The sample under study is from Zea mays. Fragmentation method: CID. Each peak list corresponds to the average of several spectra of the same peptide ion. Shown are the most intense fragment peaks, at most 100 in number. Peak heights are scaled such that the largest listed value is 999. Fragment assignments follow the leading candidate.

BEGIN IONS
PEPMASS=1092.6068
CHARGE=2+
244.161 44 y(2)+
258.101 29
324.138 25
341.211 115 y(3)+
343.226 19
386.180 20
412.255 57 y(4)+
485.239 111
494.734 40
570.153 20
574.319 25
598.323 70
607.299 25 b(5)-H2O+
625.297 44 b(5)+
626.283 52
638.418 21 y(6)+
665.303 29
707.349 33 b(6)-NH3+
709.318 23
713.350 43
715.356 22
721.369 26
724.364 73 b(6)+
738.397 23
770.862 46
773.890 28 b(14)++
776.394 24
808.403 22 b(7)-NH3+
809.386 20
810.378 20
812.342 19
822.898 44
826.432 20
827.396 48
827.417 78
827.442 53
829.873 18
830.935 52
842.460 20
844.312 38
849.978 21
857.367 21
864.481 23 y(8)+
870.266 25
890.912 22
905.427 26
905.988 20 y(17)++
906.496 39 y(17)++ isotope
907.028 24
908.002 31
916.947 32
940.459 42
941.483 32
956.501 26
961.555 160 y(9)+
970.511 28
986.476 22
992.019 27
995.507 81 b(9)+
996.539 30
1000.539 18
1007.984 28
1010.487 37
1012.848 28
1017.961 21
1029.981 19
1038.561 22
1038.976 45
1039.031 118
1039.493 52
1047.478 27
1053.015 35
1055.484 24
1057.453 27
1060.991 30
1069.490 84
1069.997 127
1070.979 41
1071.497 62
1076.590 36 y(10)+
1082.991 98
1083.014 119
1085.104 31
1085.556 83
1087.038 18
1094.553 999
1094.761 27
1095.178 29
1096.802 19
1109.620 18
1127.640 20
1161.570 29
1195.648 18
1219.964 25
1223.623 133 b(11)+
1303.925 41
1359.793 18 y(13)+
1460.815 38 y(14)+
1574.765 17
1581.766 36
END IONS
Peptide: PIYNHVTGLLDPPELIAPPK
Confidence in the match: 0.99
Molecular formula: C103H162N24O28; Calculated monoisotopic mass: 2183.1990 Da; Bonds covered: 12 of 19; Order not shown by the fragments: P1-Y3, N4-H5, G8-L9, P13-E14, P19-K20